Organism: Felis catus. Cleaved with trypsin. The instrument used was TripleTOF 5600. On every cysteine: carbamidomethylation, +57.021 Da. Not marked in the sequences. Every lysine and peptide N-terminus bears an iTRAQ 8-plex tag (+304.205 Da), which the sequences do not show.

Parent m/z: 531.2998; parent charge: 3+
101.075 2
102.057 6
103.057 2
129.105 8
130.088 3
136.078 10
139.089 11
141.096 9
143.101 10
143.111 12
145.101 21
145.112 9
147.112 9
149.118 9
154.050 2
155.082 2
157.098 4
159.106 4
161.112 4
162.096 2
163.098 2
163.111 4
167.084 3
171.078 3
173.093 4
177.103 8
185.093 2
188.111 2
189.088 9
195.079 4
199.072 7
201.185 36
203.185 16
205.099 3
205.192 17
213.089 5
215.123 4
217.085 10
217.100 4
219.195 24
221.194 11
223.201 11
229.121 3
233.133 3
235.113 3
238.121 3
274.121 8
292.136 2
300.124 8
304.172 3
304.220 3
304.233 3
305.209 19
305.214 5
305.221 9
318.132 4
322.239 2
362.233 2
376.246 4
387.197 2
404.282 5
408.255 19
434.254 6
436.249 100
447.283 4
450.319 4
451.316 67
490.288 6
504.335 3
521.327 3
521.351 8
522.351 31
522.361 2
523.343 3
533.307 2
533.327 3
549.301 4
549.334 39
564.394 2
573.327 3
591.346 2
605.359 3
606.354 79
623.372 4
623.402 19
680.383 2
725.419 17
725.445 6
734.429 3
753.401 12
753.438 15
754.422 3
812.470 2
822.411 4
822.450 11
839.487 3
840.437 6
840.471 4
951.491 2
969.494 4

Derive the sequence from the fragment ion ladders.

At charge 3+, a precursor m/z of 531.2998 gives a neutral mass of 1590.878 Da.

Beginning at water plus a proton (19.018), read the y ions from the C-terminus:
y1 451.316: +432.298 = K(+304.21)
y2 522.351: +71.035 = A
y3 623.402: +101.051 = T
y5 839.487: +216.085 = a mass that would fit D + T, or E + S
Step from the final y ion to the whole peptide (MH+): 752.40 = an unresolved gap

b series, N-terminal end first, starting from the mass of a proton (1.007):
b1 436.249: +435.242 = M with the terminal +304.21
b2 549.334: +113.085 = L/I
b3 606.354: +57.020 = G
b? 969.494: +363.140 = an unresolved gap
Remainder from the last b ion to MH+ minus water: 604.38 = an unresolved gap

The complement of y 839.487 lies 147.05 from b 606.354: F

Partial sequence: MLGF(216.085 Da)TAK. Each L may be isoleucine.

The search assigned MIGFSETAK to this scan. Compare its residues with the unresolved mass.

Gap 216.085 -> SE (216.075)
The whole peptide comes to 1590.890 Da, against 1590.878 measured.

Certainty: 99%
Peak labels: 155.082 TA-H2O internal, 173.093 TA internal, 305.209 cleaved tag, 408.255 a1, 436.249 b1, 451.316 y1, 522.351 y2, 549.334 b2, 606.354 b3, 623.402 y3, 734.429 y4-H2O, 822.450 b5-H2O, 839.487 y5, 951.491 b6-H2O, 969.494 b6